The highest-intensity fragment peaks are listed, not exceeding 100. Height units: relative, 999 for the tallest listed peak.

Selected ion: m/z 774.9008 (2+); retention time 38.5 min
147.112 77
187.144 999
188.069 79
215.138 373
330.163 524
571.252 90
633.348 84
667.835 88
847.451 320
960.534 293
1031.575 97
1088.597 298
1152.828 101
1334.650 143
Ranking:
1) TIDMGALVDETQKK, 0.99
Molecular formula: C65H113N17O24S | Calculated mass: 1547.7865 Da | Error: +0.3 ppm | Matched intensity: 95% | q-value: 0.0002 | Measured neutral mass: 1547.787 Da
Annotated peaks:
y1	147.112
y5	633.348
y7	847.451
y8	960.534
y9	1031.575
y10	1088.597
y12	1334.650
y12++	667.835
b2	215.138
b3	330.163
b6-H2O	571.252
a2	187.144

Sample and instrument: Species sampled: Xenopus laevis. For digestion, trypsin was used. Source instrument: Q Exactive Plus.